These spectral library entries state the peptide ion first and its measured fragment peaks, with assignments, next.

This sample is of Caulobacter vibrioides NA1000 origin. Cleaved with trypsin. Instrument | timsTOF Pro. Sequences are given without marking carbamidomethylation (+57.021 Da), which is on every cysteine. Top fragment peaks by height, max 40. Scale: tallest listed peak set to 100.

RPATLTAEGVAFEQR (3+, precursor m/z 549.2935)
257.119 11
303.175 13 y2
304.647 10
307.143 14
312.192 12
313.107 11
356.212 12 b7(2+)
359.240 10
374.107 10
398.250 10 a4
426.241 10 b4
451.108 10
454.255 14
475.268 11
477.254 16
485.768 11
488.189 12
496.736 10
498.308 10
522.770 10
527.720 11
533.242 9
539.333 37 b5
579.261 11
579.292 100 y4
583.282 14
596.365 22
640.372 18 b6
650.329 86 y5
650.349 16
652.188 9
688.380 10
694.434 10
696.408 10
711.412 57 b7
749.403 15 y6
762.860 10
806.422 39 y7
889.481 10
897.479 19 b9
Match confidence: near certain

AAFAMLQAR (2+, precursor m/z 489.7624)
219.111 4 AF internal
245.122 4
274.122 3
290.145 9
290.153 11 b3
297.160 3
305.131 3
306.133 3
329.168 3
350.153 4 FAM internal
373.281 4
374.217 25 y3
381.209 2
399.204 4
402.240 3
419.224 5
452.241 4
452.252 5
474.212 4 b5-18
487.298 55 y4
523.290 16
549.306 4
588.317 6
600.332 3
601.312 5 y5-17
606.333 10
616.317 4
618.339 100 y5
664.341 5
674.409 7
689.376 100 y6
745.442 11
751.397 6
753.410 5
830.413 4
832.479 10
834.468 5
836.443 47 y7
836.465 5
907.488 5 y8
Match confidence: near certain

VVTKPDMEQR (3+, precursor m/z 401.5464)
276.147 3
277.185 3
303.176 11 y2
319.152 2
320.135 3
341.223 3
345.139 3
381.183 3
388.177 3 y6(2+)
388.676 3
421.212 3
424.746 2
432.236 9
433.221 5
435.227 4
468.293 4
473.171 10 PDME internal
504.293 7
543.272 3 y9-18(2+)
552.286 2 y9(2+)
556.234 2
560.301 7
563.262 27 y4
595.320 3
601.263 2
623.324 3
644.311 3
645.288 3
657.366 4
658.377 6
678.287 20 y5
716.347 2
733.359 5
758.309 4 y6-17
759.317 5
775.341 100 y6
887.515 4
903.424 5
903.432 7 y7
903.447 3
Match confidence: near certain

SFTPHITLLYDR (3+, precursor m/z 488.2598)
207.110 20 a2
207.117 9
215.138 9 IT internal
224.156 8
235.122 12
251.148 12 HI internal
279.097 8 YD internal
292.176 14
318.156 11
336.162 11
348.205 13 PHI internal
383.697 9 b7-18(2+)
399.699 9
427.158 11
447.270 9
453.204 34 y3
465.286 11
467.589 9
490.803 7
515.786 30 y8(2+)
550.318 10
552.258 13 b5-18
564.814 16
566.289 26 y4
572.273 8
572.781 8
578.303 12 b10-18(2+)
592.820 8
611.284 9
614.836 23 y10(2+)
679.376 35 y5
683.348 9 b6
704.417 8
780.424 100 y6
780.449 9
784.403 10 b7
893.515 35 y7
895.510 12
1030.576 15 y8
1031.581 22
Match confidence: near certain

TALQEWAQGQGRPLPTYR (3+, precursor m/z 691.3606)
242.148 6
264.135 9
287.176 7
310.133 7
313.184 10
371.196 7 LQE internal
379.203 6
414.234 10 b4
427.168 6
504.937 6
544.310 5 y9(2+)
572.816 16 y10(2+)
590.299 10
596.632 7
596.982 12
613.259 6
616.998 8
634.338 11
635.006 6
636.846 20 y11(2+)
638.346 6
638.362 6
646.756 7
672.365 9 y12(2+)
672.868 33
746.413 22 y6
765.404 43 y13(2+)
766.526 6
821.421 13 y14-17(2+)
829.929 34 y14(2+)
837.397 8
870.486 6
885.948 19
933.488 7
1530.823 26
1658.846 81 y14
1769.858 33 y15-17
1786.894 100 y15
1899.975 24 y16
1901.975 24
Match confidence: near certain